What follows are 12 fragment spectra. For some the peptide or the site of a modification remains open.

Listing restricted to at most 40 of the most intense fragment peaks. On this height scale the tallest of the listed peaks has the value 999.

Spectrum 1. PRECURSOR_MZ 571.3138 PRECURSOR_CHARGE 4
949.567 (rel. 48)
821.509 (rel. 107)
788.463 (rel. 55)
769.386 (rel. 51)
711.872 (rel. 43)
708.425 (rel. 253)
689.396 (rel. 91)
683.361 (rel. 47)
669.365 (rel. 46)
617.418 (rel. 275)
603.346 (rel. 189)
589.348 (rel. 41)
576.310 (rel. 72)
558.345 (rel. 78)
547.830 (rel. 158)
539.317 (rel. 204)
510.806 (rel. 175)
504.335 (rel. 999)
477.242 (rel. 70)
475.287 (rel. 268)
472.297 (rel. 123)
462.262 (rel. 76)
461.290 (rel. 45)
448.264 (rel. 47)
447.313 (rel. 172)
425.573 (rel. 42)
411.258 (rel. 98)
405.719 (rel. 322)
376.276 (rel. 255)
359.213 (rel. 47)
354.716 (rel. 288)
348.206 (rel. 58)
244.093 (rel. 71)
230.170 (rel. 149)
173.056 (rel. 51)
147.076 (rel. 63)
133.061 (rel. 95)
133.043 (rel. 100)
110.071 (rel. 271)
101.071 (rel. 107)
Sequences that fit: not identified
Precursor neutral mass: 2281.226 Da

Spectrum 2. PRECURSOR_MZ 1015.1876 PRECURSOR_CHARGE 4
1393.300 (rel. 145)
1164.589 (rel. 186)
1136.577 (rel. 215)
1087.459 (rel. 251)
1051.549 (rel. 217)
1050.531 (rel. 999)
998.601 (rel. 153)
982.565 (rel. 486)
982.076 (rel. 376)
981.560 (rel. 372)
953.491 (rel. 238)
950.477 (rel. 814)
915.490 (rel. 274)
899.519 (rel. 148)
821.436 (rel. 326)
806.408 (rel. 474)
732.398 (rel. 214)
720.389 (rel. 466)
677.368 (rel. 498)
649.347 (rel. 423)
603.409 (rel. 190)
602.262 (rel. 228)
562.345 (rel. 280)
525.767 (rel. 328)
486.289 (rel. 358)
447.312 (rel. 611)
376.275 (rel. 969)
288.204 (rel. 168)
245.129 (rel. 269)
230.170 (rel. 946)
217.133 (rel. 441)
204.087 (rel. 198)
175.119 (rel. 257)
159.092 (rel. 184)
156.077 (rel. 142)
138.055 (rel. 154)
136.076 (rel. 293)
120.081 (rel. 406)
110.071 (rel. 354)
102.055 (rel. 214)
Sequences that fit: not identified
Precursor neutral mass: 4056.721 Da

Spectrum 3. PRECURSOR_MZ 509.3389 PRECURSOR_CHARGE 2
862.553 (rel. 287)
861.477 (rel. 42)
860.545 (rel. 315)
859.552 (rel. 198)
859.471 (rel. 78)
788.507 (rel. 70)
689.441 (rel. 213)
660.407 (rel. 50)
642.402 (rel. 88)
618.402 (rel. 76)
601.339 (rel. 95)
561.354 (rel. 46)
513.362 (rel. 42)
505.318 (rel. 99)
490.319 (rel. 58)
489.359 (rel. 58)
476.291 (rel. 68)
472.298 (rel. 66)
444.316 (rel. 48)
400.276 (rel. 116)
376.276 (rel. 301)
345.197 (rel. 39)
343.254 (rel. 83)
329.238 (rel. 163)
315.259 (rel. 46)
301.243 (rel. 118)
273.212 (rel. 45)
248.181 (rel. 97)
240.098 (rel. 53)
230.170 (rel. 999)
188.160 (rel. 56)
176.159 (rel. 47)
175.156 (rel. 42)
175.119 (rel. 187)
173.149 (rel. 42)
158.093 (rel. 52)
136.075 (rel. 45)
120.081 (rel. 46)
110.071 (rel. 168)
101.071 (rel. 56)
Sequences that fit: no reliable match
Precursor neutral mass: 1016.663 Da

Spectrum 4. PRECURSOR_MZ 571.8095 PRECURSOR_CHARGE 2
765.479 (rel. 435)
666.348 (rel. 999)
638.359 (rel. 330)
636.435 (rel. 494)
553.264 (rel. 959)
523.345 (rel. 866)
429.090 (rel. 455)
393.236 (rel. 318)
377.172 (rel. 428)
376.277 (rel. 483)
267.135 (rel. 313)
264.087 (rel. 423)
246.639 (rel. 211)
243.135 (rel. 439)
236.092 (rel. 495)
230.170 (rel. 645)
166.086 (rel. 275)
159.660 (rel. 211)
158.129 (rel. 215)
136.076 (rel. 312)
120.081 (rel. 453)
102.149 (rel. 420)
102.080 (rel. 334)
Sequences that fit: unknown
Precursor neutral mass: 1141.604 Da

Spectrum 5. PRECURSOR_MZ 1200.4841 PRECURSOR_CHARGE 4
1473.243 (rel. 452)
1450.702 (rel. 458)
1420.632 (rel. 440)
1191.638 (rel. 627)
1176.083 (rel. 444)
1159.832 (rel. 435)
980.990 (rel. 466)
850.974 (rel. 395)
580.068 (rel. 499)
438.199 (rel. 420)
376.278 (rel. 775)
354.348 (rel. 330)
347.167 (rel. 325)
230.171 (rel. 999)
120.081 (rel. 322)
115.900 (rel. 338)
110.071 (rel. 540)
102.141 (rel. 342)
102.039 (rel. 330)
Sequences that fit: no peptide assigned
Precursor neutral mass: 4797.907 Da

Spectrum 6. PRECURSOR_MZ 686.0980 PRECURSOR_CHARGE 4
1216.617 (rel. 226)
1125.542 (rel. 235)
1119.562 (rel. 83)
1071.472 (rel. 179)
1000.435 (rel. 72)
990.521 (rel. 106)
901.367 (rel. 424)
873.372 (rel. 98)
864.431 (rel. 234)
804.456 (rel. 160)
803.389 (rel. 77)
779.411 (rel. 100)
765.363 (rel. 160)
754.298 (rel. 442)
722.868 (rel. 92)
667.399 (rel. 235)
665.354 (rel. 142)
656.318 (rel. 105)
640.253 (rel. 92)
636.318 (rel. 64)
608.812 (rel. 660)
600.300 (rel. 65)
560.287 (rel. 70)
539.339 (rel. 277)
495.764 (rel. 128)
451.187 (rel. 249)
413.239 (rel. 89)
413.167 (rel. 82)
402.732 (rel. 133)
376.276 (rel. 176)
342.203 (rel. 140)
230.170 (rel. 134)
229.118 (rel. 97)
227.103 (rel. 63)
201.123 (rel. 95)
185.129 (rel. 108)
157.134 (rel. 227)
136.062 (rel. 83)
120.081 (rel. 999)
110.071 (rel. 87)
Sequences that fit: unknown
Precursor neutral mass: 2740.363 Da

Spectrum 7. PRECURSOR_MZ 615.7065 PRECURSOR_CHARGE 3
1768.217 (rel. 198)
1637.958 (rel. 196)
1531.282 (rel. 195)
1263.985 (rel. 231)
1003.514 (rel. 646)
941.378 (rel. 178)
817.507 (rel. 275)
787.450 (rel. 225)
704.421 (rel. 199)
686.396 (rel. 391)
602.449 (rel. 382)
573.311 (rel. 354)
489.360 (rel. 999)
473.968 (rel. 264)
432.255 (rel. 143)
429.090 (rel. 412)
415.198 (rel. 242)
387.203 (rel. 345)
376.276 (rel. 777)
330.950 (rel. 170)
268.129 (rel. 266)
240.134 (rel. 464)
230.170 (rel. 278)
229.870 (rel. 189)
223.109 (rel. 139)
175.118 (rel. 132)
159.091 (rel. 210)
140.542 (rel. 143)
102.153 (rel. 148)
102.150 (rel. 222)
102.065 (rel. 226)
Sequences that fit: unknown
Precursor neutral mass: 1844.098 Da

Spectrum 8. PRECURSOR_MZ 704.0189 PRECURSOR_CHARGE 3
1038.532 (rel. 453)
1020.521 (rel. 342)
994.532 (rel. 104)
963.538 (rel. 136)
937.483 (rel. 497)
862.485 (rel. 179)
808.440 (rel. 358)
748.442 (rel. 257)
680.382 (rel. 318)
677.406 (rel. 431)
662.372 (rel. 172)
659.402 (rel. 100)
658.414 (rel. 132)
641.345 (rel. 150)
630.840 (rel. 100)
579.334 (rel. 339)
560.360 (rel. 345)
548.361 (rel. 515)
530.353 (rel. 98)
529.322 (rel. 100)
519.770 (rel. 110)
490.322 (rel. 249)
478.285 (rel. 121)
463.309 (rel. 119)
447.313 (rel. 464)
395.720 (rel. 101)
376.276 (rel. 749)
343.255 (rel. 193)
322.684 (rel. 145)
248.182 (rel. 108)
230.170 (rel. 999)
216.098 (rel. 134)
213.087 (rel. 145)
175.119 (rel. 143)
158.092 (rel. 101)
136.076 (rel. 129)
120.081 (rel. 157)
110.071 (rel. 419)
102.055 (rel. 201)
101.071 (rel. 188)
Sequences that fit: {"[TMT6plex]-LDNS[Phospho]PNMNINQPSK[TMT6plex]": "75%"}
Precursor neutral mass: 2109.035 Da
Annotated peaks: [(101.071, "Imm-Q"), (230.170, "whole tag"), (343.255, "b1"), (376.276, "y1"), (463.309, "y2"), (560.360, "y3"), (641.345, "b4-H3PO4")]

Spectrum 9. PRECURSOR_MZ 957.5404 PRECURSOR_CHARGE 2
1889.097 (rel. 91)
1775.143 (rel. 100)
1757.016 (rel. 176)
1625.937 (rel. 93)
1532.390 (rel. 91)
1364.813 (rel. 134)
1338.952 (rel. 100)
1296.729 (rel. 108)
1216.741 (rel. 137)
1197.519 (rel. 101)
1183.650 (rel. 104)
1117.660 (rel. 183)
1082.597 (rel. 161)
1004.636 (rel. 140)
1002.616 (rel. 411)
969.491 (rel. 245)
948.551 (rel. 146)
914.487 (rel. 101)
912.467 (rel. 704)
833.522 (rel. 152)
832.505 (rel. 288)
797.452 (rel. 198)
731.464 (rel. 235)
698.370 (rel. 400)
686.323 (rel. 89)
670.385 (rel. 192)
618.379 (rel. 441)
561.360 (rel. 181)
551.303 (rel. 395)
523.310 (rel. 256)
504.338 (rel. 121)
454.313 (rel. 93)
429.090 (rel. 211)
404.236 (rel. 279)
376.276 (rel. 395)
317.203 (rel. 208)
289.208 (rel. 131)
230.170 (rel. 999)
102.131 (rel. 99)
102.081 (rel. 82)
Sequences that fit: unidentified
Precursor neutral mass: 1913.066 Da

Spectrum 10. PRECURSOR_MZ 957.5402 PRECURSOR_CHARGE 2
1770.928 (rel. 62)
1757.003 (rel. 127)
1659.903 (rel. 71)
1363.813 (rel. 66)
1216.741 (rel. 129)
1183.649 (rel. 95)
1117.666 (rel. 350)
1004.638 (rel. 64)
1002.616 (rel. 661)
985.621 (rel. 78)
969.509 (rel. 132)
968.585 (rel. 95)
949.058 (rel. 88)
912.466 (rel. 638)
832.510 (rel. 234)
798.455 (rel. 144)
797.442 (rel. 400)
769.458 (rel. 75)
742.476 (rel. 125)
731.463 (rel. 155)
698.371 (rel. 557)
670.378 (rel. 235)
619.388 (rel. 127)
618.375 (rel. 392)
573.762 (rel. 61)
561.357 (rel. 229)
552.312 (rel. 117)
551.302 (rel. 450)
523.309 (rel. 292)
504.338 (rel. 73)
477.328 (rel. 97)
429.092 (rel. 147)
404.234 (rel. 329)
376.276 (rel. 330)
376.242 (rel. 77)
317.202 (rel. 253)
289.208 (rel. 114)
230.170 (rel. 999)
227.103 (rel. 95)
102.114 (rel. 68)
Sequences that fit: unknown
Precursor neutral mass: 1913.066 Da

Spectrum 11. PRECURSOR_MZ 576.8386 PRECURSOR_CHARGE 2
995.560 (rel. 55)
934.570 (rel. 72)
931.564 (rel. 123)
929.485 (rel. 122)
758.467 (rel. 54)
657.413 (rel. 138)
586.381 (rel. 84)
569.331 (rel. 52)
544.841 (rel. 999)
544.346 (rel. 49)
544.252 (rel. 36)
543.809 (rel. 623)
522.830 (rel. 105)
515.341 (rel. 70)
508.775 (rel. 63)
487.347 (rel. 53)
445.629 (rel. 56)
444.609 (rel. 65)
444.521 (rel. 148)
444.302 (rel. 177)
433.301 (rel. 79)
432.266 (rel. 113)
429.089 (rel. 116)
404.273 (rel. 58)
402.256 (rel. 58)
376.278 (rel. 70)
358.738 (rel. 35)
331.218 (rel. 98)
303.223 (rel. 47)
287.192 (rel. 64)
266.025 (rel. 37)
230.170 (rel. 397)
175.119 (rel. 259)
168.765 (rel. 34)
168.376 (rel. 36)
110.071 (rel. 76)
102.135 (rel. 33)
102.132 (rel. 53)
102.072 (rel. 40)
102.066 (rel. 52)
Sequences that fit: none found
Precursor neutral mass: 1151.663 Da

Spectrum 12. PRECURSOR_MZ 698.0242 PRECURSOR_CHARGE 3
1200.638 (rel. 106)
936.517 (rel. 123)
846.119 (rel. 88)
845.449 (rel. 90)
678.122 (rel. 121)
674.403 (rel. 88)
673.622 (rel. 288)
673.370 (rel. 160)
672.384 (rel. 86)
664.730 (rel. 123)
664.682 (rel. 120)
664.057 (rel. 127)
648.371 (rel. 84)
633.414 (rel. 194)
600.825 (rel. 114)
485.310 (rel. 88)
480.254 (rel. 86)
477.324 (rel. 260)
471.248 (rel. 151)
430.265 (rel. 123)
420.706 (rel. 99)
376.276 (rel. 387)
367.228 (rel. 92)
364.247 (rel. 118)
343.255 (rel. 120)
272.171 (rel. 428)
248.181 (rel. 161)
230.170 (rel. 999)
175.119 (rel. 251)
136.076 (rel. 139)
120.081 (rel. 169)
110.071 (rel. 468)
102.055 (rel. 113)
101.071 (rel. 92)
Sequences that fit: no confident match
Precursor neutral mass: 2091.051 Da

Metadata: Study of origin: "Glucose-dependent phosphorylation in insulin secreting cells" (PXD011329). Material from Rattus norvegicus was analysed. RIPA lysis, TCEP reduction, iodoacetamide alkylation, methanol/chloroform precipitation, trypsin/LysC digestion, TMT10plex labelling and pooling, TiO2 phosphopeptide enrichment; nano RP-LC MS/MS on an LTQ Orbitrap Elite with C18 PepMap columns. Proteins were cut into peptides with trypsin. Measured on LTQ Orbitrap Elite.